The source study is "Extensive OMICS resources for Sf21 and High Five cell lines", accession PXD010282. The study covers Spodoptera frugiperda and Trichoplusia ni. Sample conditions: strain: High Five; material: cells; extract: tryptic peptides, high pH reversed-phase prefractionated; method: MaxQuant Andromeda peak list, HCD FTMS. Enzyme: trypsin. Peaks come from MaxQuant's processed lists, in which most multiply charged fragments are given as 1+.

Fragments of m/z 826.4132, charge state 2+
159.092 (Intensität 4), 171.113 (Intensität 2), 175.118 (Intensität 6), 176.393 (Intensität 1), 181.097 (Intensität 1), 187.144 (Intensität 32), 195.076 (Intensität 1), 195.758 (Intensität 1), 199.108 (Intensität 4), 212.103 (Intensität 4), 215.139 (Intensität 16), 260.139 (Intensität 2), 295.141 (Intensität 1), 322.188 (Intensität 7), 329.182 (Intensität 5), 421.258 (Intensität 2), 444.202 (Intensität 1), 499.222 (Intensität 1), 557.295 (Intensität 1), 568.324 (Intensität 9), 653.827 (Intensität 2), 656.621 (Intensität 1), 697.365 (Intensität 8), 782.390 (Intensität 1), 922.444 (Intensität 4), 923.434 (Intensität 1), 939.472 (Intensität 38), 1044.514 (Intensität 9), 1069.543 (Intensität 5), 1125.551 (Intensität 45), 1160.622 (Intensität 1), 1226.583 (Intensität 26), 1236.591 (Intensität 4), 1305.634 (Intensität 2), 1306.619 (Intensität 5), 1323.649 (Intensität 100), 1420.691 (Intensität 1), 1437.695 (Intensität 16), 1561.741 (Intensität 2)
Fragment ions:
159.09  immonium W
171.11  int(PT-28)
175.12  y1
181.10  int(PT-18)
187.14  a2
199.11  int(PT)
212.10  int(NP)
215.14  b2
322.19  y2
329.18  b3
421.26  y3
568.32  y4
697.37  y5
922.44  y7-17
939.47  y7
1125.55  y8
1226.58  y9
1305.63  y10-18
1306.62  y10-17
1323.65  y10
1437.70  y11
Interpretation: TLNPTWNQEFVFR (prob. 99%)
PTMs: none; Explained intensity: 89%; Bonds covered: 10 of 12; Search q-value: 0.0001; Neutral mass: 1650.812 Da; Stretches of unproven order: T1-L2, N7-Q8